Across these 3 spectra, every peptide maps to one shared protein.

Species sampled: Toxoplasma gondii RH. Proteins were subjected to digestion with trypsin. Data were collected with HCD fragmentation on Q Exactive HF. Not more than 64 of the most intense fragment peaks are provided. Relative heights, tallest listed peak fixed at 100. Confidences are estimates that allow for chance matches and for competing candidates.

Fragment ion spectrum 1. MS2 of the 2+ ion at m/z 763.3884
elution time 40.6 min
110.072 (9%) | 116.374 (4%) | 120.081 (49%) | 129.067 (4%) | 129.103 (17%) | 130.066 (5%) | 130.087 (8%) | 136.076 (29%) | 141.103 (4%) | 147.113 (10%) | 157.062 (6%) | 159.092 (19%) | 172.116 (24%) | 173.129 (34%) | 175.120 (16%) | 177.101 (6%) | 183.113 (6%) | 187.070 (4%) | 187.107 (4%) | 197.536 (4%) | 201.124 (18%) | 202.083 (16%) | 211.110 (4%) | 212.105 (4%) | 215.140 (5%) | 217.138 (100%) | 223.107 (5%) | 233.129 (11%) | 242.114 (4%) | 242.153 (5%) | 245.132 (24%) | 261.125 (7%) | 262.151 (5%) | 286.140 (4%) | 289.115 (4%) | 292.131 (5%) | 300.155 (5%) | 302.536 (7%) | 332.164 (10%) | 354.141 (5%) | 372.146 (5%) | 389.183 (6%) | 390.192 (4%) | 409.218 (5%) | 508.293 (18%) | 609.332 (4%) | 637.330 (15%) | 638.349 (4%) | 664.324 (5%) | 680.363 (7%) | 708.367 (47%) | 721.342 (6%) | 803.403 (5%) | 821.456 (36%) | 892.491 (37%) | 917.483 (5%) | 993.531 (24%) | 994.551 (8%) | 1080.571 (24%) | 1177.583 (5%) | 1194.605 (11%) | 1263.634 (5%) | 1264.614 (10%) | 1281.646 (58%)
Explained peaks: {"y1 +R": 175.12, "y2 +S": 262.15, "y3 +F": 409.22, "y4 +V": 508.29, "y5 +E": 637.33, "y6 +A": 708.37, "y7 +I": 821.46, "y8 +A": 892.49, "y9 +T": 993.53, "y10 +S": 1080.57, "y11 +N": 1194.61, "y12 +S": 1281.65, "b2 +MI": 245.13, "b3 +S": 332.16, "b12": 1264.61, "y11-NH3": 1177.58, "y12-H2O": 1263.63, "a2": 217.14, "internal IS-CO": 173.13, "internal IS-H2O": 183.11, "internal IS": 201.12, "internal SN": 202.08, "internal SNS": 289.12, "internal AEV": 300.16, "Imm-F": 120.08}
Rank 1: MISNSTAIAEVFSR [0.99]

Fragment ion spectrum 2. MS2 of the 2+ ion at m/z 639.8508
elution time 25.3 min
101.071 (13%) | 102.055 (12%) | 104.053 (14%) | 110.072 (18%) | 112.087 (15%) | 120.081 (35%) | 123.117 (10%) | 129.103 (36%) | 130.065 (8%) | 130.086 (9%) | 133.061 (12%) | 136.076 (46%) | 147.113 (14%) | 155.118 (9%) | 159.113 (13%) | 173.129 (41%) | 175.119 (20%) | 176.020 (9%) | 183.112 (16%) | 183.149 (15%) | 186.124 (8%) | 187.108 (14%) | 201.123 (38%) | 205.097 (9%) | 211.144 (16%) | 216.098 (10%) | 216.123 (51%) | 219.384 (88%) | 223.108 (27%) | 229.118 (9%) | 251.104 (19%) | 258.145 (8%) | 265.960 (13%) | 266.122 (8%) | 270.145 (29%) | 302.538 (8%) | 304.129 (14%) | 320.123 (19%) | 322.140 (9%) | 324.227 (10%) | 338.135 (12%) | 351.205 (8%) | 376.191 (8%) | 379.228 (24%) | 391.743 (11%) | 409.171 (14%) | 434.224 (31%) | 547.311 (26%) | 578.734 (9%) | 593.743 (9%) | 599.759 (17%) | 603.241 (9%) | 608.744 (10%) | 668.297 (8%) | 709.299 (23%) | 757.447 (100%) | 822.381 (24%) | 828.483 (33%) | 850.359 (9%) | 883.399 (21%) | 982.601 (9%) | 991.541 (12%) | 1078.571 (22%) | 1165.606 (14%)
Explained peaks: {"y1 +K": 147.11, "y4 +SAE": 434.22, "y5 +I": 547.31, "y7 +PI": 757.45, "y7^2": 379.23, "y8 +A": 828.48, "y9 +Y": 991.54, "y10 +S": 1078.57, "y11 +S": 1165.61, "b2 +LS": 201.12, "y1-H2O": 129.10, "y1-NH3": 130.09, "y2-H2O": 258.15, "b2-H2O": 183.11, "b3-H2O": 270.15, "a2": 173.13, "internal SYA-H2O": 304.13, "internal SSY-H2O": 320.12, "internal SYA": 322.14, "internal PII": 324.23, "internal SSY": 338.14, "internal SSYA": 409.17, "Imm-E": 102.06, "Imm-Y": 136.08}
Rank 1: LSSYAPIISAEK [0.99]

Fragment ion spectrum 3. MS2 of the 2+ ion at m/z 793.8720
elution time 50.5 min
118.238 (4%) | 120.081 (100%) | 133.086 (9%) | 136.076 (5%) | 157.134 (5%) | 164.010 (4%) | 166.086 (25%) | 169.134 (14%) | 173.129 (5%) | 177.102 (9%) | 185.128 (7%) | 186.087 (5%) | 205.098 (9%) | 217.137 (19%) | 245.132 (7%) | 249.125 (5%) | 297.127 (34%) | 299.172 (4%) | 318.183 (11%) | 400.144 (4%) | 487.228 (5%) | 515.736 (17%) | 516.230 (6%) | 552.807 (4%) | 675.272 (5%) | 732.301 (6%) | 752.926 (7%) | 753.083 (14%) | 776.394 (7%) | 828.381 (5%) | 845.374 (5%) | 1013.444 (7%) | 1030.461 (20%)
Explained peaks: {"y1 +F": 166.09, "y2 +M": 297.13, "b2 +LA": 185.13, "b6": 675.27, "b7 +G": 732.30, "b8 +L": 845.37, "b10 +QG": 1030.46, "b10-NH3": 1013.44, "a2": 157.13, "internal GF-CO": 177.10, "internal QG": 186.09, "internal GF": 205.10, "internal LM-CO": 217.14, "internal LM": 245.13, "internal GLQ": 299.17, "internal GFL": 318.18, "Imm-F": 120.08}
Rank 1: LADNC(cam)TGLQGFLMF [0.99]

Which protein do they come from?
Tubulin alpha chain (P10873).

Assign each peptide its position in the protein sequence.
LADNCTGLQGFLMF (125-138), LSSYAPIISAEK (269-280), MISNSTAIAEVFSR (377-390).

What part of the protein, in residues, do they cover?
Residues covered: 40; residues in the protein: 453; coverage: 9%.